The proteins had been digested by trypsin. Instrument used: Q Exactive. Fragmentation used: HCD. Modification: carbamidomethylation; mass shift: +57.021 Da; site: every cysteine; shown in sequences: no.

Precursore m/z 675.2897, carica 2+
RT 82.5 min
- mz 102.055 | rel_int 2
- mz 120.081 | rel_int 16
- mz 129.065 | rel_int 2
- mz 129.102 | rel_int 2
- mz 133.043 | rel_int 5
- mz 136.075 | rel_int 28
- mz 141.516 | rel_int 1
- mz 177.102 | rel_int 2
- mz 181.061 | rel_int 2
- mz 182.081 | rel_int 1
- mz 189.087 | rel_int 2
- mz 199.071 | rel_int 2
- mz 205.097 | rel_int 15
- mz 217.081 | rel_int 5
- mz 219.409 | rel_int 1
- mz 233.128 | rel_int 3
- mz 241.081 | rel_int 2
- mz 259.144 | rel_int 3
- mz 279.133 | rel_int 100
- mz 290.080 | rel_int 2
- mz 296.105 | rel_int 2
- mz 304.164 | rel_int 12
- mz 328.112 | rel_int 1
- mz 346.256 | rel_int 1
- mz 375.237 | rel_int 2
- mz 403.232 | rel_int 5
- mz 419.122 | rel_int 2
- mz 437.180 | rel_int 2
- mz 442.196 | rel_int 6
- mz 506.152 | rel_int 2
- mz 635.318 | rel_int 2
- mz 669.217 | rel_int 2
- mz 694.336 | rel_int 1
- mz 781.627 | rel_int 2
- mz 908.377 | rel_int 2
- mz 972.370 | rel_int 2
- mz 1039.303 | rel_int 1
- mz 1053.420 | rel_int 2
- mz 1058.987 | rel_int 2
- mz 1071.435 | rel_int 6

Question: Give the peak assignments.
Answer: 279.133 is y2, 136.075 is imm. Y, 120.081 is imm. F, 205.097 is b2, 304.164 is b3, 442.196 is y3, 1071.435 is b9, 217.081 is int(SE), 133.043 is imm. C(cam), 403.232 is b4, 506.152 is int(SEEC), 199.071 is int(SE-18), 290.080 is int(EC), 375.237 is a4, 908.377 is b8, 419.122 is int(EEC), 102.055 is imm. E, 189.087 is int(SE-28), 177.102 is a2, 182.081 is y1

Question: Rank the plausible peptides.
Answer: FGVVSEECYPY
Est. probability: 99%

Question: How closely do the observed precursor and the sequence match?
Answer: The calculated value is m/z 675.2896, and the resulting error is +0.2 ppm.

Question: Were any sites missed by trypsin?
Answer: None present.